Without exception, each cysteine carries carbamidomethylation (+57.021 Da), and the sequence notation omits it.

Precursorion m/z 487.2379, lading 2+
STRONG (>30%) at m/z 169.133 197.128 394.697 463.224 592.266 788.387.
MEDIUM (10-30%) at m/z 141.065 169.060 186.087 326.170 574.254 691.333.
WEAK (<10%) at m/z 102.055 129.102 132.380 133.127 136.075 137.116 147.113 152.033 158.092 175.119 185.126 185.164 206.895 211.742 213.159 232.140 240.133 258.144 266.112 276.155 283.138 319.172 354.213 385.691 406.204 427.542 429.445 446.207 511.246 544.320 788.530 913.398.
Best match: ANPVEGSSGR (prob. 99%)
Mods: none
Elemental formula: C38H64N14O16
Monoisotopic mass: 972.4625 Da
Bonds covered: 8 of 9
Source protein: Poly(rC)-binding protein 1 (PCBP1, Q15365)
Protein's organism: Homo sapiens
Measured neutral mass: 972.461 Da
Order not fixed by the main ion series: A1-N2
Fragment matches: 102.055: imm(E); 158.092: a2; 169.060: b2-NH3; 169.133: PV-CO internal; 175.119: y1; 186.087: b2; 197.128: PV internal; 232.140: y2; 266.112: b3-NH3; 283.138: b3; 319.172: y3; 326.170: PVE internal; 385.691: y8-H2O++; 394.697: y8++; 406.204: y4; 463.224: y5; 511.246: b5; 574.254: y6-H2O; 592.266: y6; 691.333: y7; 788.387: y8

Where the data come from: Biological source: Homo sapiens. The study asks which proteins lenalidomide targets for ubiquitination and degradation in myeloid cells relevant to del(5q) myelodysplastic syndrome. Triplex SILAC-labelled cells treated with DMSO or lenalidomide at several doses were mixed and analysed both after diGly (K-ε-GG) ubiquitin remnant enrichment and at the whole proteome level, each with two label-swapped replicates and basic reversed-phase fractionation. Tandem mass spectra were obtained by HCD.